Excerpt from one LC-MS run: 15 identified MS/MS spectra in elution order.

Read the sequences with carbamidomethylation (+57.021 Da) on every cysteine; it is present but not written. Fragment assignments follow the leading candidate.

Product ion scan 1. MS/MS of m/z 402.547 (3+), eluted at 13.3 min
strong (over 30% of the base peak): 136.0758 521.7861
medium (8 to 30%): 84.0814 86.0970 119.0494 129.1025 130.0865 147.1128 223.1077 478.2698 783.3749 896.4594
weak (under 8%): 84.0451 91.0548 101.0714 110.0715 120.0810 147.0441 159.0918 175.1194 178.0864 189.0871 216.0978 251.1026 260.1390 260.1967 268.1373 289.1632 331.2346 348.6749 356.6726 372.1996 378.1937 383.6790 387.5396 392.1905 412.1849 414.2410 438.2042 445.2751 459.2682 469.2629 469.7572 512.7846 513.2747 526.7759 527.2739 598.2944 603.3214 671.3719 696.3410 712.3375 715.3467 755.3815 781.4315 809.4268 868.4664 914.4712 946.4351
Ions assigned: 84.0451 = Imm-E-H2O, 84.0814 = Imm-K-NH3, 86.0970 = Imm-L/I, 101.0714 = Imm-Q, 129.1025 = y1-H2O, 130.0865 = y1-NH3, 136.0758 = Imm-Y, 147.1128 = y1, 216.0978 = internal-SQ, 223.1077 = a2, 251.1026 = b2, 260.1967 = y2, 268.1373 = b4++, 331.2346 = y3, 372.1996 = internal-SQR, 412.1849 = internal-PENA, 414.2410 = y7++, 438.2042 = b7++, 445.2751 = y4, 469.2629 = y8-H2O++, 469.7572 = y8-NH3++, 478.2698 = y8++, 512.7846 = y9-H2O++, 513.2747 = y9-NH3++, 521.7861 = y9++, 603.3214 = precursor++, 671.3719 = y6, 946.4351 = b8
ID: YSQRPENALK, 0.99
Chemical formula: C52H84N16O17
Precursor neutral mass: 1204.619 Da
Residues whose order the peaks leave open: P5-E6

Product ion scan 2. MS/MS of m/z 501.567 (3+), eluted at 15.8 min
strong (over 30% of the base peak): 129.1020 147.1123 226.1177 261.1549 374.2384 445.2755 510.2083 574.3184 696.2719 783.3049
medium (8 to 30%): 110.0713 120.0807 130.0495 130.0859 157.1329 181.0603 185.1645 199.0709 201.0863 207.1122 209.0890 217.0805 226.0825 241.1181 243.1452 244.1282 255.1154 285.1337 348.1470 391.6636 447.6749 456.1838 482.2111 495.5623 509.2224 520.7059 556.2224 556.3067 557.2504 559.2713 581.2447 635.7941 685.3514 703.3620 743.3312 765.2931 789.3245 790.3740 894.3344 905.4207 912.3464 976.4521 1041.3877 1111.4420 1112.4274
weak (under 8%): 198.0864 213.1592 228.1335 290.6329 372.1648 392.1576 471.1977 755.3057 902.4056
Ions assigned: 110.0713 = Imm-H, 120.0807 = Imm-F, 129.1020 = y1-H2O, 130.0859 = y1-NH3, 147.1123 = y1, 199.0709 = internal-SE-H2O, 201.0863 = internal-EA, 217.0805 = internal-SE, 226.0825 = b2-NH3, 228.1335 = internal-IN, 243.1452 = y2-H2O, 244.1282 = y2-NH3, 255.1154 = b4-H2O++, 261.1549 = y2, 285.1337 = internal-FH, 290.6329 = b5-H2O++, 348.1470 = b6-H2O++, 372.1648 = b3-H2O, 374.2384 = y3, 391.6636 = b7-H2O++, 392.1576 = b7-NH3++, 445.2755 = y4, 456.1838 = b8-H2O++, 471.1977 = internal-FHAD, 495.5623 = precursor-H2O+++, 509.2224 = b4-H2O, 510.2083 = b4-NH3, 520.7059 = b9-H2O++, 556.2224 = b10-H2O++, 556.3067 = y5-H2O, 574.3184 = y5, 581.2447 = b5-NH3, 685.3514 = y6-H2O, 696.2719 = b6-NH3, 703.3620 = y6, 783.3049 = b7-NH3, 905.4207 = y8, 912.3464 = b8-NH3, 976.4521 = y9, 1041.3877 = b9-NH3, 1111.4420 = b10-H2O, 1112.4274 = b10-NH3
ID: QNFHADSEEAINK, 0.99
Chemical formula: C63H95N19O24
Precursor neutral mass: 1501.679 Da
Residues whose order the peaks leave open: Q1-H4, D6-S7

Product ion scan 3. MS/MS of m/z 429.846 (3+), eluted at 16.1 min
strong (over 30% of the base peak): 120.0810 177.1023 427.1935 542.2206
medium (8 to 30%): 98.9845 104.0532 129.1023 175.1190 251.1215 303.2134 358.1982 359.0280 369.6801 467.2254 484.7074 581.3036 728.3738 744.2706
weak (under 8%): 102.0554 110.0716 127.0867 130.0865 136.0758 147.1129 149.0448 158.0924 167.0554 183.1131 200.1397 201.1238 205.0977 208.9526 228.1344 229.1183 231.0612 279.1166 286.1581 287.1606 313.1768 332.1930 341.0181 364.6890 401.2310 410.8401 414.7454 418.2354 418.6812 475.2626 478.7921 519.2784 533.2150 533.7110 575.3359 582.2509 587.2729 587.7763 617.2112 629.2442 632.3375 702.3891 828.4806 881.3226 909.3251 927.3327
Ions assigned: 102.0554 = Imm-E, 120.0810 = Imm-F, 136.0758 = Imm-Y, 158.0924 = y1-NH3, 175.1190 = y1, 177.1023 = a2, 205.0977 = b2, 231.0612 = internal-DD, 369.6801 = y5++, 410.8401 = y9+++, 418.6812 = y6-NH3++, 427.1935 = y6++, 467.2254 = y3, 484.7074 = y7++, 533.2150 = y8-H2O++, 533.7110 = y8-NH3++, 542.2206 = y8++, 582.2509 = y4
ID: GFDDDRDYER, 0.99
Chemical formula: C53H74N16O22
Precursor neutral mass: 1286.516 Da
Residues whose order the peaks leave open: Y8-E9

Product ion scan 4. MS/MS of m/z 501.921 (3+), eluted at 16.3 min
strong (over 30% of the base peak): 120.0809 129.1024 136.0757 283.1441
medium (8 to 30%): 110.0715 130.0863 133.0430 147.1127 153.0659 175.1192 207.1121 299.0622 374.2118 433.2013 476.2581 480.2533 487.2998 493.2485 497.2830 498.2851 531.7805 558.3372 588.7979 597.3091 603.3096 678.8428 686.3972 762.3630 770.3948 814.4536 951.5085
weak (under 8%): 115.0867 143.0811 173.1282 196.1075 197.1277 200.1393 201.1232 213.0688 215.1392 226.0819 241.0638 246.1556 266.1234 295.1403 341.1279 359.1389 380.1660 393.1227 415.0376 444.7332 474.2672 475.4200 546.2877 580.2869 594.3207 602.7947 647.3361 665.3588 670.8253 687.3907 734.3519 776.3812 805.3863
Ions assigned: 110.0715 = Imm-H, 120.0809 = Imm-F, 136.0757 = Imm-Y, 175.1192 = y1, 246.1556 = y2, 266.1234 = internal-QH, 283.1441 = a2, 374.2118 = y3, 380.1660 = internal-NQH, 476.2581 = y8++, 487.2998 = y4, 531.7805 = y9-NH3++, 558.3372 = y5, 588.7979 = y10-NH3++, 597.3091 = y10++, 678.8428 = y11++, 686.3972 = y6, 814.4536 = y7, 951.5085 = y8
ID: FYNQHQQALQAR, 0.99
Chemical formula: C66H98N22O19
Precursor neutral mass: 1502.741 Da
Residues whose order the peaks leave open: N3-Q4

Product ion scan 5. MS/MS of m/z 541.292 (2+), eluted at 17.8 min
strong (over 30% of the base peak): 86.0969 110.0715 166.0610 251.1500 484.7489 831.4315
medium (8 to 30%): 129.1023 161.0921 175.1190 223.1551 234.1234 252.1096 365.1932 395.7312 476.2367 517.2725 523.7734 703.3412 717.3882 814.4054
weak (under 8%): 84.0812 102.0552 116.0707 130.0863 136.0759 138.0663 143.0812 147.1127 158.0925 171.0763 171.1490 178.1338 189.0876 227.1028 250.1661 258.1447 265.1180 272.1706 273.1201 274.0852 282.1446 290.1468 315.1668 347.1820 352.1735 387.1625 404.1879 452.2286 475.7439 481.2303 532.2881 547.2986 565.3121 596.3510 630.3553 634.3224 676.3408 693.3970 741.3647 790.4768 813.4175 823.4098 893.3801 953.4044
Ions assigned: 86.0969 = Imm-L/I, 110.0715 = Imm-H, 158.0925 = y1-NH3, 175.1190 = y1, 223.1551 = a2, 251.1500 = b2, 252.1096 = internal-HN, 273.1201 = y2-NH3, 290.1468 = y2, 315.1668 = internal-NSL, 347.1820 = b3-H2O, 365.1932 = b3, 387.1625 = y3-NH3, 404.1879 = y3, 452.2286 = b4, 475.7439 = y8-H2O++, 476.2367 = y8-NH3++, 484.7489 = y8++, 517.2725 = y4, 532.2881 = precursor-H2O++, 547.2986 = b5-H2O, 565.3121 = b5, 630.3553 = y5, 717.3882 = y6, 813.4175 = y7-H2O, 814.4054 = y7-NH3, 831.4315 = y7
ID: LHNSLLNDR, 0.99
Chemical formula: C45H76N16O15
Precursor neutral mass: 1080.569 Da
Residues whose order the peaks leave open: none

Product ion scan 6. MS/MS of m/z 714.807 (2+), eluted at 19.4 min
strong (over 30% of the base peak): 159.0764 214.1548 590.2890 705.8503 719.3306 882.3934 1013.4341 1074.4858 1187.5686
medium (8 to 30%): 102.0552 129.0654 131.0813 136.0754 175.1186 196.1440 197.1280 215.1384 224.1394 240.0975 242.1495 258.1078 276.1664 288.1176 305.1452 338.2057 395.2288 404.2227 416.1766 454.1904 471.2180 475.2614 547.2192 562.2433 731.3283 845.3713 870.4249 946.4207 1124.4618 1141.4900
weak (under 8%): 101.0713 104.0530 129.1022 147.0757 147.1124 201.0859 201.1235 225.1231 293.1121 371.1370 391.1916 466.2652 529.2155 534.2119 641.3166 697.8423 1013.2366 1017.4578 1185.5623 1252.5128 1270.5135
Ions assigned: 101.0713 = Imm-Q, 102.0552 = Imm-E, 104.0530 = Imm-M, 131.0813 = a2, 136.0754 = Imm-Y, 159.0764 = b2, 175.1186 = y1, 201.0859 = internal-AE, 240.0975 = internal-EQ-H2O, 258.1078 = internal-EQ, 276.1664 = y2, 288.1176 = b3, 293.1121 = internal-YE, 404.2227 = y3, 416.1766 = b4, 475.2614 = y4, 547.2192 = b5, 562.2433 = y9-H2O++, 590.2890 = y5, 719.3306 = y6, 882.3934 = y7, 1013.4341 = y8, 1124.4618 = y9-NH3, 1141.4900 = y9, 1252.5128 = y10-H2O
ID: SAEQMYEDAQTR, 0.99
Chemical formula: C57H89N17O24S
Precursor neutral mass: 1427.599 Da
Residues whose order the peaks leave open: S1-A2
Probably mixed in: QILGATNPQDSER [z=2] - 242.1495 = b2, 391.1916 = y3, 731.3283 = y6, 845.3713 = y7, 946.4207 = y8, 1017.4578 = y9, 1074.4858 = y10, 1187.5686 = y11

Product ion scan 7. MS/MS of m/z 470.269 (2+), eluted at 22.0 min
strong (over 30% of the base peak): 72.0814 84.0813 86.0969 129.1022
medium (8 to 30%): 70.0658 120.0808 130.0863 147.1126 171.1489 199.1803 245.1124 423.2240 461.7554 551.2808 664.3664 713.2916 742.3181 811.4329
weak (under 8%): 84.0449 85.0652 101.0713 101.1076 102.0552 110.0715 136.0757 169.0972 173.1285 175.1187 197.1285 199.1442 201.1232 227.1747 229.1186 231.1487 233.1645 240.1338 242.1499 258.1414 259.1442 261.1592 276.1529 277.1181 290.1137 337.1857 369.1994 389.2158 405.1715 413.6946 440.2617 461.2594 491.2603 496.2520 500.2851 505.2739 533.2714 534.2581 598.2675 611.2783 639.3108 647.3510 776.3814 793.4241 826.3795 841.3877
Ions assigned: 84.0449 = Imm-E-H2O, 84.0813 = Imm-K-NH3, 86.0969 = Imm-L/I, 101.0713 = Imm-Q, 101.1076 = a1, 102.0552 = Imm-E, 120.0808 = Imm-F, 129.1022 = y1-H2O, 130.0863 = y1-NH3, 147.1126 = y1, 258.1414 = y2-H2O, 259.1442 = b2-NH3, 276.1529 = y2, 389.2158 = internal-FIQ, 423.2240 = y3, 461.2594 = precursor-H2O++, 461.7554 = precursor-NH3++, 500.2851 = b4-NH3, 533.2714 = y4-H2O, 534.2581 = y4-NH3, 551.2808 = y4, 647.3510 = b5-NH3, 664.3664 = y5, 793.4241 = b6, 811.4329 = y6
ID: KFIQFEK, 0.99
Chemical formula: C46H70N10O11
Precursor neutral mass: 938.523 Da
Residues whose order the peaks leave open: none

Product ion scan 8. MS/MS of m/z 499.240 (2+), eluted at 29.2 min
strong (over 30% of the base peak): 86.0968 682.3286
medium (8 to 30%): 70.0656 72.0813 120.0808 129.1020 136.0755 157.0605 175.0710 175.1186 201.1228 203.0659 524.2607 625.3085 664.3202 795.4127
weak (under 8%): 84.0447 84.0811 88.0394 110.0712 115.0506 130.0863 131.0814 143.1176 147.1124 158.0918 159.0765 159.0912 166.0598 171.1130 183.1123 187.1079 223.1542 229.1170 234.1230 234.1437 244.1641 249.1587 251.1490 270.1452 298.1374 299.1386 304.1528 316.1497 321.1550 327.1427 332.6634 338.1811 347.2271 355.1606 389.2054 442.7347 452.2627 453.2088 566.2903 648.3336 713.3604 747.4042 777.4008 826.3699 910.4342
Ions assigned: 86.0968 = Imm-L/I, 88.0394 = Imm-D, 131.0814 = internal-GT-CO, 136.0755 = Imm-Y, 143.1176 = internal-LG-CO, 158.0918 = y1-NH3, 159.0765 = internal-GT, 159.0912 = Imm-W, 171.1130 = internal-LG, 175.0710 = a2, 175.1186 = y1, 201.1228 = internal-DL-CO, 203.0659 = b2, 229.1170 = internal-DL, 298.1374 = b3-H2O, 304.1528 = y4-H2O++, 316.1497 = b3, 321.1550 = y2-NH3, 332.6634 = y5-H2O++, 338.1811 = y2, 355.1606 = b4-H2O, 389.2054 = y6-H2O++, 524.2607 = y3, 625.3085 = y4, 664.3202 = y5-H2O, 682.3286 = y5, 777.4008 = y6-H2O, 795.4127 = y6, 910.4342 = y7
ID: SDLGTWYR, 0.99
Chemical formula: C45H64N12O14
Precursor neutral mass: 996.465 Da
Residues whose order the peaks leave open: none

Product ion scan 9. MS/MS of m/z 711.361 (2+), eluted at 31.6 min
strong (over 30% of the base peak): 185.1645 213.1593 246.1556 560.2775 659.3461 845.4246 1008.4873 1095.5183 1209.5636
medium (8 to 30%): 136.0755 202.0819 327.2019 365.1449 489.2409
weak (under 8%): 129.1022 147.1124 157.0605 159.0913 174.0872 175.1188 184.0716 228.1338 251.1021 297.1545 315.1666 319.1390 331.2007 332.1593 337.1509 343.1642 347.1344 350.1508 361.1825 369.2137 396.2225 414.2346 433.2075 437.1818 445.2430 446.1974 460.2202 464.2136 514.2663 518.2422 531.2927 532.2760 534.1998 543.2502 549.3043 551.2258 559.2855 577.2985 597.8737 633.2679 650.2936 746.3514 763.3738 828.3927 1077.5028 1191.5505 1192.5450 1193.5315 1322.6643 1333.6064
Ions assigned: 136.0755 = Imm-Y, 159.0913 = Imm-W, 174.0872 = internal-NS-CO, 175.1188 = y1, 184.0716 = internal-NS-H2O, 185.1645 = a2, 202.0819 = internal-NS, 213.1593 = b2, 228.1338 = internal-LN, 246.1556 = y2, 251.1021 = internal-SY, 297.1545 = internal-LNS-H2O, 315.1666 = internal-LNS, 327.2019 = b3, 347.1344 = internal-NSY-H2O, 350.1508 = internal-YW, 361.1825 = y3, 365.1449 = internal-NSY, 396.2225 = b4-H2O, 414.2346 = b4, 437.1818 = internal-SYW, 489.2409 = y4, 543.2502 = y5-NH3, 549.3043 = a5, 551.2258 = internal-NSYW, 559.2855 = b5-H2O, 560.2775 = y5, 577.2985 = b5, 659.3461 = y6, 746.3514 = b6-NH3, 763.3738 = b6, 828.3927 = y7-NH3, 845.4246 = y7, 1008.4873 = y8, 1077.5028 = y9-H2O, 1095.5183 = y9, 1191.5505 = y10-H2O, 1192.5450 = y10-NH3, 1209.5636 = y10
ID: VLNSYWVAQDAR, 0.99
Chemical formula: C64H96N18O19
Precursor neutral mass: 1420.707 Da
Residues whose order the peaks leave open: V1-L2

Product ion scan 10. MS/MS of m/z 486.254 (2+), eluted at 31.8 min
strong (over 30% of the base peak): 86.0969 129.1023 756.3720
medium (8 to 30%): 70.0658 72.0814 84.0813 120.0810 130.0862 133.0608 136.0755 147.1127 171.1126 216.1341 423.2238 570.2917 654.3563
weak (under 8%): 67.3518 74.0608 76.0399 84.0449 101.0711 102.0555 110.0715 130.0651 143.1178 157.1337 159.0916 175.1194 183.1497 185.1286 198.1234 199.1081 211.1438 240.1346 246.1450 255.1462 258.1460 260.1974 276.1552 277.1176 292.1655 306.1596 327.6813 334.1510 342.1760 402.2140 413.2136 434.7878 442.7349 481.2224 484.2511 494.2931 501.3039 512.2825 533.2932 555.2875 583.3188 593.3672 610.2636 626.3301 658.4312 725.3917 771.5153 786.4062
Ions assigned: 84.0449 = Imm-E-H2O, 84.0813 = Imm-K-NH3, 102.0555 = Imm-E, 120.0810 = Imm-F, 129.1023 = y1-H2O, 130.0862 = y1-NH3, 147.1127 = y1, 159.0916 = Imm-W, 198.1234 = b2-H2O, 199.1081 = b2-NH3, 216.1341 = b2, 258.1460 = y2-H2O, 276.1552 = y2, 402.2140 = b3, 423.2238 = y3, 442.7349 = y6++, 481.2224 = internal-WFF, 570.2917 = y4, 610.2636 = internal-WFFE, 756.3720 = y5
ID: SKWFFEK, 0.99
Chemical formula: C49H66N10O11
Precursor neutral mass: 970.493 Da
Residues whose order the peaks leave open: none

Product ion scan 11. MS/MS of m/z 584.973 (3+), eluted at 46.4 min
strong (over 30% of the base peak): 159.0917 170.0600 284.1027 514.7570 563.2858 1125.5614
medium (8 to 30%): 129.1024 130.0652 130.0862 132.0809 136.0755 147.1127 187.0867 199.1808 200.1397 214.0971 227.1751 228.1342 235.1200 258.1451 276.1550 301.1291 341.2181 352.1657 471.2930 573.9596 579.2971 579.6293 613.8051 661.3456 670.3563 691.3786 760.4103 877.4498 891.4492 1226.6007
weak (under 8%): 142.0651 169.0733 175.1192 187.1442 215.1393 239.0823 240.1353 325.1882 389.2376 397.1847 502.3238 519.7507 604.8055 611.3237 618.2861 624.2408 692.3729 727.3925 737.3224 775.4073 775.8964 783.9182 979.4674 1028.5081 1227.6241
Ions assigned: 129.1024 = y1-H2O, 130.0862 = y1-NH3, 147.1127 = y1, 159.0917 = Imm-W, 187.1442 = internal-LT-CO, 199.1808 = internal-IL-CO, 200.1397 = internal-NI-CO, 215.1393 = internal-LT, 227.1751 = internal-IL, 228.1342 = internal-NI, 235.1200 = internal-PH, 258.1451 = y2-H2O, 276.1550 = y2, 284.1027 = b2-NH3, 301.1291 = b2, 341.2181 = internal-NIL, 389.2376 = y3, 397.1847 = b3-NH3, 502.3238 = y4, 514.7570 = y8++, 563.2858 = y9++, 579.2971 = precursor-NH3+++, 579.6293 = precursor-NH3+++ 13C, 604.8055 = y10-H2O++, 611.3237 = b5-NH3, 613.8051 = y10++, 624.2408 = internal-PHMEE, 661.3456 = y11-H2O++, 670.3563 = y11++, 760.4103 = y6, 775.4073 = y13-NH3++, 783.9182 = y13++, 891.4492 = y7, 1028.5081 = y8, 1125.5614 = y9, 1226.6007 = y10
ID: WNILTPHMEEILEK, 0.99
Chemical formula: C80H125N19O23S
Precursor neutral mass: 1751.897 Da
Residues whose order the peaks leave open: none

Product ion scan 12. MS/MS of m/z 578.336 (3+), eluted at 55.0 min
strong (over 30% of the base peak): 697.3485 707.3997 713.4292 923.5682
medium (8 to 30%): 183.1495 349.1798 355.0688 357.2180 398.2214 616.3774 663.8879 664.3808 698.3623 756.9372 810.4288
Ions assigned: 349.1798 = b6++, 357.2180 = y6++, 398.2214 = internal-IFH, 616.3774 = y5, 697.3485 = b6, 713.4292 = y6, 810.4288 = b7, 923.5682 = y8
ID: MPAIFHIPLPTLVQR, 0.90
Chemical formula: C82H133N21O18S
Precursor neutral mass: 1731.986 Da
Residues whose order the peaks leave open: M1-H6, P8-L9, T11-R15

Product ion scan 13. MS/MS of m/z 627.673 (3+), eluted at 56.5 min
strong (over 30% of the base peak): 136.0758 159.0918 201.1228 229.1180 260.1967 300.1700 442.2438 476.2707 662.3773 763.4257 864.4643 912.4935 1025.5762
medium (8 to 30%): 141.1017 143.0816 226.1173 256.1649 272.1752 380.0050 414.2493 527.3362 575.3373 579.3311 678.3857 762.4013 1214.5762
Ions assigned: 136.0758 = Imm-Y, 143.0816 = b2, 159.0918 = Imm-W, 201.1228 = internal-VT, 229.1180 = internal-DI, 256.1649 = b3, 260.1967 = y2, 272.1752 = internal-LW-CO, 300.1700 = internal-LW, 414.2493 = a4, 442.2438 = b4, 476.2707 = y4, 575.3373 = y5, 662.3773 = y6, 763.4257 = y7, 864.4643 = y8
ID: AALWILGEYTTSVTDIK, 0.99
Chemical formula: C87H137N19O27
Precursor neutral mass: 1879.997 Da
Residues whose order the peaks leave open: I5-Y9, T14-D15, I16-K17

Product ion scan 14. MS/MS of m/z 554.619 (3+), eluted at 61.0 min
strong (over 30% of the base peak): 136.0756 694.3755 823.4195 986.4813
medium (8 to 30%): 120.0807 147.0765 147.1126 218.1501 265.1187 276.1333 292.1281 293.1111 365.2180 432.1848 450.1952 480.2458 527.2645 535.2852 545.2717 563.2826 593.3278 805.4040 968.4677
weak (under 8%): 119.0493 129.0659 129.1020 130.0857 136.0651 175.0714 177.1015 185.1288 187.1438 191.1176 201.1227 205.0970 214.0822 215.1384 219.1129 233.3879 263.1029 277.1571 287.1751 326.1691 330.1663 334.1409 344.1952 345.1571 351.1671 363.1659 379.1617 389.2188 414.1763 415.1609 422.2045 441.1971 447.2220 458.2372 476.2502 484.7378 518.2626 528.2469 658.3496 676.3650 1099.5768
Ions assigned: 120.0807 = Imm-F, 129.1020 = y1-H2O, 130.0857 = y1-NH3, 136.0756 = Imm-Y, 147.0765 = a2, 147.1126 = y1, 175.0714 = b2, 177.1015 = internal-GF-CO, 185.1288 = internal-AL, 187.1438 = internal-TL-CO, 191.1176 = internal-FA-CO, 201.1227 = y2-NH3, 205.0970 = internal-GF, 214.0822 = b3-H2O, 215.1384 = internal-TL, 218.1501 = y2, 219.1129 = internal-FA, 263.1029 = internal-DF, 265.1187 = internal-YE-CO, 276.1333 = internal-GFA, 292.1281 = internal-SGF, 293.1111 = internal-YE, 330.1663 = internal-TLD, 334.1409 = internal-DFA, 351.1671 = a4, 363.1659 = internal-SGFA, 365.2180 = y3, 379.1617 = b4, 389.2188 = internal-GFAL, 422.2045 = a5, 432.1848 = b5-H2O, 447.2220 = internal-LDFA, 450.1952 = b5, 480.2458 = y4, 484.7378 = y8-H2O++, 535.2852 = a6, 545.2717 = b6-H2O, 563.2826 = b6, 593.3278 = y5, 658.3496 = b7-H2O, 676.3650 = b7, 694.3755 = y6, 805.4040 = y7-H2O, 823.4195 = y7, 968.4677 = b9, 986.4813 = y8
ID: SSGFALIYETLDFAK, 0.99
Chemical formula: C78H116N16O24
Precursor neutral mass: 1660.835 Da
Residues whose order the peaks leave open: G3-F4

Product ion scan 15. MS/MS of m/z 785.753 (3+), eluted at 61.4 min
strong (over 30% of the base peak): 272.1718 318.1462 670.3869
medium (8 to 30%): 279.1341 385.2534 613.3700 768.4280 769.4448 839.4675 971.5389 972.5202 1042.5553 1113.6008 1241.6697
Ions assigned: 272.1718 = y2, 318.1462 = b3, 385.2534 = y3, 613.3700 = y5, 670.3869 = y6, 769.4448 = y7, 971.5389 = y9, 1042.5553 = y10, 1113.6008 = y11, 1241.6697 = y12
ID: SVMVEPGTTVLQAAAMVGVEIPR, 0.90
Chemical formula: C102H175N27O32S2
Precursor neutral mass: 2354.237 Da
Residues whose order the peaks leave open: S1-M3, V4-L11, A15-M16, V19-E20, P22-R23

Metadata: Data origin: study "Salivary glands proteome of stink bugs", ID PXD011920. Recorded for this sample: material: salivary glands (mature females); extract: soluble protein, trypsin digest. Protease: trypsin. Tandem mass spectra were obtained on Q Exactive Plus.